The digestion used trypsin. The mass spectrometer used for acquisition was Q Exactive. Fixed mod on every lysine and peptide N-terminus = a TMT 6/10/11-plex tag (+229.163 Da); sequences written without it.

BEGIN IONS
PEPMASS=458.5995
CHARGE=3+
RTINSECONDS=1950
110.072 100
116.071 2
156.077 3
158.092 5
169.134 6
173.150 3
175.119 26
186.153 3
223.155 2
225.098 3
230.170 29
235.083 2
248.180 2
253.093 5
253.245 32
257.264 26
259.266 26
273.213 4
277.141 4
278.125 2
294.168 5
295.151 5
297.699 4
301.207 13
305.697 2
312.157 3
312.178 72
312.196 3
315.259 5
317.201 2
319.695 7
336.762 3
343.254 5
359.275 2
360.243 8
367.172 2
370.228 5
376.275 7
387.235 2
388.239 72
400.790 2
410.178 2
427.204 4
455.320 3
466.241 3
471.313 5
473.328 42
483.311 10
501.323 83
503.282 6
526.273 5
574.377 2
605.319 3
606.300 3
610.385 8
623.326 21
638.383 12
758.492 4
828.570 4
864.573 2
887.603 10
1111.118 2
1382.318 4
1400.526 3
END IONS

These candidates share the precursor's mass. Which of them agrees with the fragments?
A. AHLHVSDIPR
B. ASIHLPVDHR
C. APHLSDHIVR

B (ASIHLPVDHR). Matched b and y fragment ions: 2 for A, 10 for B and 2 for C.

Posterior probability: 0.99
Fragment matches: imm H = 110.072 | b3 = 501.323 | y2 = 312.178 | b2 = 388.239 | a3 = 473.328 | whole tag = 230.170 | y1 = 175.119 | y5 = 623.326 | b1 = 301.207 | b4 = 638.383 | b3-H2O = 483.311 | a2 = 360.243 | a4 = 610.385 | b4^2+ = 319.695 | y2-NH3 = 295.151 | int DH = 253.093 | y4 = 526.273 | y2-H2O = 294.168 | y1-NH3 = 158.092 | b2-H2O = 370.228 | y3 = 427.204 | a1 = 273.213 | y5-NH3 = 606.300 | int PVD = 312.157 | int DH-CO = 225.098 | y5-H2O = 605.319 | y3-NH3 = 410.178